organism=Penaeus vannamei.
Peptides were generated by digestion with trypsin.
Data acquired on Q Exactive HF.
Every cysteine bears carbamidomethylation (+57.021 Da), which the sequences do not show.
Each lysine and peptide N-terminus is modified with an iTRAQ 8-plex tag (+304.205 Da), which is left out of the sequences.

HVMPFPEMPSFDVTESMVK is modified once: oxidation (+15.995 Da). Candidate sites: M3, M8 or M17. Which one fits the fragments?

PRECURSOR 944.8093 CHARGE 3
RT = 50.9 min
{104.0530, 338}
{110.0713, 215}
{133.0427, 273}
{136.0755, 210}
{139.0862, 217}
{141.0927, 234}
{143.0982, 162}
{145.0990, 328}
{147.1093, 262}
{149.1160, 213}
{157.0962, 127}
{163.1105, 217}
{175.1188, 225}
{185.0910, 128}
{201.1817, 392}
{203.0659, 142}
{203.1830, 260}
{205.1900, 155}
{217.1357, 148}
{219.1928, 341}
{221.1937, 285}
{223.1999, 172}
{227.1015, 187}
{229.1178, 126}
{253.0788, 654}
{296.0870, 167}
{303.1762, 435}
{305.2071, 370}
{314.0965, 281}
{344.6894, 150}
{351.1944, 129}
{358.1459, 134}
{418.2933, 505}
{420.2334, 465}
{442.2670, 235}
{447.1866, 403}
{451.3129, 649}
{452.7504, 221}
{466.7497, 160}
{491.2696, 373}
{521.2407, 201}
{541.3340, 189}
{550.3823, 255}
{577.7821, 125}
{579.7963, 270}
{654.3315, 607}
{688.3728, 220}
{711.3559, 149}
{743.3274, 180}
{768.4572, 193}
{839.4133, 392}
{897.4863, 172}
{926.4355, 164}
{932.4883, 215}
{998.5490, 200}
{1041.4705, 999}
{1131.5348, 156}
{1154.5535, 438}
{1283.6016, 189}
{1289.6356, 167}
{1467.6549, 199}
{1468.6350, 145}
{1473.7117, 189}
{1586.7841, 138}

The answer is M3, corresponding to HVM(+15.99)PFPEMPSFDVTESMVK. The evidence from b7²⁺ at 579.7963, b3 at 688.3728 and b5 at 932.4883 fits M3 and not M8. Supporting ion data: b7²⁺ at 579.7963, b3 at 688.3728 and b5 at 932.4883. Fit: M3, not M17.

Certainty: very high, 99%
Fragment ions: 451.3129 is y1; 447.1866 is int(PSFD); 491.2696 is y6-NH3²⁺; 104.0530 is immonium M; 579.7963 is b7²⁺; 550.3823 is y2; 442.2670 is b1; 688.3728 is b3; 110.0713 is immonium H; 932.4883 is b5; 998.5490 is y6; 768.4572 is y4; 541.3340 is b2; 1473.7117 is b10; 897.4863 is y5; 1289.6356 is b8; 466.7497 is b5²⁺; 344.6894 is b3²⁺